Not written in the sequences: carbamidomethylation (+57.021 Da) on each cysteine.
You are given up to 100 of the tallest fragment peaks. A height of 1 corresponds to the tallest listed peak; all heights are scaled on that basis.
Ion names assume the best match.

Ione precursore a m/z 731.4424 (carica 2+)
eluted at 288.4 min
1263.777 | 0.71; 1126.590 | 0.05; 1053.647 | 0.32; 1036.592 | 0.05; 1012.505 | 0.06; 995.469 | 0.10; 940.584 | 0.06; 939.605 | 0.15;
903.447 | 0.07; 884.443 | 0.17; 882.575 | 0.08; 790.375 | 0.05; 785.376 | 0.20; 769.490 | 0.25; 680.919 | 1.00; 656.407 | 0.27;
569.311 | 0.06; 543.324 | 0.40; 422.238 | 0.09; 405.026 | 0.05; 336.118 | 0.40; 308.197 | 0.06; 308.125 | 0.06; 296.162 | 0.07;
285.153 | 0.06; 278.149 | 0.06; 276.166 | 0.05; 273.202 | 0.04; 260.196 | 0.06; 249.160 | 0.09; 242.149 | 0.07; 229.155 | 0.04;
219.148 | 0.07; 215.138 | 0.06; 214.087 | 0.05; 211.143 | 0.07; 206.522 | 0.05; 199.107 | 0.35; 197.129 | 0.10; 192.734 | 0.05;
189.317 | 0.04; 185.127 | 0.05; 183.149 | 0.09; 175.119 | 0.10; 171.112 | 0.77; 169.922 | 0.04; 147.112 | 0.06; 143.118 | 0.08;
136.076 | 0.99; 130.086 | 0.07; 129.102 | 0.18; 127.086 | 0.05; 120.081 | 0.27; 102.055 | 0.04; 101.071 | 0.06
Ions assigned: y1 +R 175.119; y2 +T 276.166; y5 +PGI 543.324; y6 +L 656.407; y7 +I 769.490; y8 +L 882.575; y9 +G 939.605; y10 +N 1053.647; y12 +PL 1263.777; y13(2+) +P 680.919; b2 +TP 199.107; b3 +P 296.162; b3-18 278.149; a2 171.112; int PL-28 183.149; int IT-18 197.129; int PL 211.143; int IT 215.138; int LNG 285.153; int PPL 308.197; int PPLN 422.238
Assignment: TPPLNGLILPGITR [high, 99%]
Mods: none | Formula: C67H116N18O18 | Measured neutral mass: 1460.870 Da | Order not shown by the fragments: P10-I12

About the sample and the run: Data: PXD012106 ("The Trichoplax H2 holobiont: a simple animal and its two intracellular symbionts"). The sample originates from Trichoplax sp. H2. Experimental condition: material: whole animals. The digesting enzyme was trypsin. For these measurements the instrument was Q Exactive and fragmentation was done by HCD.